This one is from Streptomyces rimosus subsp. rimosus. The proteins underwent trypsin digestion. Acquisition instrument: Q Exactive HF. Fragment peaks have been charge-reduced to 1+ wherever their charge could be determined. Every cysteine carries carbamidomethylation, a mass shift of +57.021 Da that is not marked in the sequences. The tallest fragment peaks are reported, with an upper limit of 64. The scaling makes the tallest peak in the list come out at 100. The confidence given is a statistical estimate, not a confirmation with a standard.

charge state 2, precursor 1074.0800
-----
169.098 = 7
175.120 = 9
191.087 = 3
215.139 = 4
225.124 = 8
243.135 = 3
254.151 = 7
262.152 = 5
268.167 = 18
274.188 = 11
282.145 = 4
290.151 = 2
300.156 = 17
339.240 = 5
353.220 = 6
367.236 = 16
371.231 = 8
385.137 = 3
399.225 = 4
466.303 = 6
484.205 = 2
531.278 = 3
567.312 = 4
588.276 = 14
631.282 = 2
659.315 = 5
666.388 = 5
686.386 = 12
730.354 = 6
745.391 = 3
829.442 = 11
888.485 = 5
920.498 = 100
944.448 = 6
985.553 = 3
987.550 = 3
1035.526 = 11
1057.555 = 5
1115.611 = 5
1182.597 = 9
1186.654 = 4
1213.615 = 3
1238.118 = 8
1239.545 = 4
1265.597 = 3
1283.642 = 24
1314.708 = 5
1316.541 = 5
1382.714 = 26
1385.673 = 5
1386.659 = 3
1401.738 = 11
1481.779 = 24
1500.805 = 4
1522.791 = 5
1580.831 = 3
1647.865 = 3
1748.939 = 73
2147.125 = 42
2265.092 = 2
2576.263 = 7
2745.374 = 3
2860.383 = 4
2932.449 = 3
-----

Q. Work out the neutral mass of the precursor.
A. In daltons, 2146.145, from (m/z − 1.00728) × 2.

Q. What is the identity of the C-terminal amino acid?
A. Arginine (R).

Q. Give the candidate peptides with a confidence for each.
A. ELGVPAVVVTFDPHPSEVVR [0.99]

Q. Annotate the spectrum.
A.
175.120  y1
274.188  y2
686.386  y6
920.498  y8
1035.526  y9
1182.597  y10
1283.642  y11
1382.714  y12
1481.779  y13
1748.939  y16
243.135  b2
300.156  b3
399.225  b4
567.312  b6
666.388  b7
225.124  b2-H2O
282.145  b3-H2O
215.139  a2
371.231  a4
169.098  int(PA)
254.151  int(GVP)
268.167  int(VPA)
367.236  int(LGVP)
466.303  int(PAVVV)

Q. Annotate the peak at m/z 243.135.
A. Identity of m/z 243.135: b2 - the first 2 residues (EL), charge 1+.

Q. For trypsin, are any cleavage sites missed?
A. No missed sites.